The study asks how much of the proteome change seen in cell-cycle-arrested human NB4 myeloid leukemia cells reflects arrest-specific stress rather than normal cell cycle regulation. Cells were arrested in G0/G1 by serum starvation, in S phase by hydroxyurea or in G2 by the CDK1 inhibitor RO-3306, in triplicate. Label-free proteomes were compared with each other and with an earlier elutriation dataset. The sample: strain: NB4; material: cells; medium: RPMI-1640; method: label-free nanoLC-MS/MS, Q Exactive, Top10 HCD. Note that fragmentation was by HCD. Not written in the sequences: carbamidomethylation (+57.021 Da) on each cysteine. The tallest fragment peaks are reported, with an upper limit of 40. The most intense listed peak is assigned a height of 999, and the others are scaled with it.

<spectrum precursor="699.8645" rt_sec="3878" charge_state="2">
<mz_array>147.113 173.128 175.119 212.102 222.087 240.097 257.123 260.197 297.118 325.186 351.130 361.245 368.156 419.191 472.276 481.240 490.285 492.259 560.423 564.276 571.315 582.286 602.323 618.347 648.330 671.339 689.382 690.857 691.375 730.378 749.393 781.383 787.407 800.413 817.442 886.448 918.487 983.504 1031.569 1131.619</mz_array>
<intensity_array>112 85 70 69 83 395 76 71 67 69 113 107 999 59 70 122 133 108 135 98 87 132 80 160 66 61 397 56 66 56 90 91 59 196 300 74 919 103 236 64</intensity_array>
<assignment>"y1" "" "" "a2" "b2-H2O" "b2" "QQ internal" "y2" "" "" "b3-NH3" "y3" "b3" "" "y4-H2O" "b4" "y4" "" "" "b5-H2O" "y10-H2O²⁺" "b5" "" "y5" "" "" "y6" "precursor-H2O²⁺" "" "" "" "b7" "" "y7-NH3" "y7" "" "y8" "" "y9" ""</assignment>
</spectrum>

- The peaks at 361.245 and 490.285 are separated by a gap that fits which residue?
  Between the peaks lies a gap of 129.040, matching glutamate (E), for which the residue mass is 129.043.

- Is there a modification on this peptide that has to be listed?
  Yes. What should be reported: cyclisation to pyroglutamate on the N-terminus.

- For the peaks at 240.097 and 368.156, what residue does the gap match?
  The separation is 128.059, consistent with glutamine (Q) at residue mass 128.059.

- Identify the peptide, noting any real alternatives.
  [Gln->pyro-Glu]-QQQLTQAQETLK, 99%

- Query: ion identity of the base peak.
  The signal at m/z 368.156 is annotated b3: the first 3 residues (QQQ), charge 1+.

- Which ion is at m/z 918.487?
  That peak, m/z 918.487, is y8: the last 8 residues (TQAQETLK), charge 1+.

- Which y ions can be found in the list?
  y1, y2, y3, y4, y5, y6, y7, y8 and y9.